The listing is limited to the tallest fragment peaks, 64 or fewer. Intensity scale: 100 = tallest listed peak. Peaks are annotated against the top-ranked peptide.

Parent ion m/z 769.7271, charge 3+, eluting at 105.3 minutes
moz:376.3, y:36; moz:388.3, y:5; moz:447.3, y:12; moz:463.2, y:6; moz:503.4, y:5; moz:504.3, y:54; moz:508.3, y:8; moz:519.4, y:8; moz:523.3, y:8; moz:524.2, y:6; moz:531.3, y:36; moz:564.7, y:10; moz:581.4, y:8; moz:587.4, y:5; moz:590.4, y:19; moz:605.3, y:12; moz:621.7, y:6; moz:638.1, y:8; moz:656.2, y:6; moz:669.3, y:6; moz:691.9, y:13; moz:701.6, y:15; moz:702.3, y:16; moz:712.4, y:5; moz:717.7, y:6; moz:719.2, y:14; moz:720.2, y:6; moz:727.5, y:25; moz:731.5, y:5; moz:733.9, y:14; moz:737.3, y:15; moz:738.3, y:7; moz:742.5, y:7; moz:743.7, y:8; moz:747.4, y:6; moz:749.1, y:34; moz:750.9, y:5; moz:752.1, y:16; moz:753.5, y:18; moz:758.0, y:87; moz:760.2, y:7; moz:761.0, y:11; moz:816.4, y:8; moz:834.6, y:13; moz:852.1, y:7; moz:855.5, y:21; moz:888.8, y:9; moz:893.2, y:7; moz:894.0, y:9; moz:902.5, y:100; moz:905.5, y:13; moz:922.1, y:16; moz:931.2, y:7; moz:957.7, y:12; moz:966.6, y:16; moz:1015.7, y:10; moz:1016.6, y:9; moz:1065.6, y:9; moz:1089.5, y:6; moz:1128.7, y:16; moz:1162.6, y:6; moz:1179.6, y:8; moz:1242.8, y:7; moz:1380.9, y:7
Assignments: {"376.3": "y_1", "447.3": "y_2", "504.3": "y_3", "605.3": "y_4", "834.6": "y_6", "905.5": "y_7", "1065.6": "y_8", "1179.6": "y_9", "590.4": "y_9 2+", "888.8": "y_15 2+", "531.3": "b_3", "727.5": "b_5", "855.5": "b_7", "1128.7": "b_9", "564.7": "b_9 2+", "1242.8": "b_10", "737.3": "b_12 2+", "852.1": "b_14 2+", "902.5": "b_15 2+", "931.2": "b_16 2+", "966.6": "b_17 2+", "587.4": "y_4-H2O", "816.4": "y_6-H2O", "1162.6": "y_9-NH3", "581.4": "y_9-H2O 2+", "753.5": "y_12-H2O 2+", "922.1": "b_16-H2O 2+", "957.7": "b_17-H2O 2+", "503.4": "a_3", "702.3": "b_11 2+ or y_5-NH3"}
Putative peptide: (+229.16)-MGLPVGAC(+57.02)INC(+57.02)ADNTGAK(+229.16), 99%
PTMs: a TMT 6/10/11-plex tag on the N-terminus, carbamidomethylation on C8, carbamidomethylation on C11 and a TMT 6/10/11-plex tag on K18
Precursor mass error: +0.3 ppm
Share of listed intensity explained: 59%
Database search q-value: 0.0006
Source protein: 60S ribosomal protein L23 (PAPYR_3987, A0ABQ8UN69)
Position in protein: 400-417
Species: Paratrimastix pyriformis
Measured neutral mass: 2306.159 Da
Cleavage: one end was not made by the enzyme

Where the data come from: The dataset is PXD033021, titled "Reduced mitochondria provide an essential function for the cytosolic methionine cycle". Derived from Paratrimastix pyriformis. Sample conditions: material: cells; tmt channels: differential centrifugation subcellular fractions (LOPIT). Digestion enzyme: trypsin. How were the spectra acquired? On Orbitrap Fusion, using CID. The fragment scans are low resolution (about ±0.5 m/z).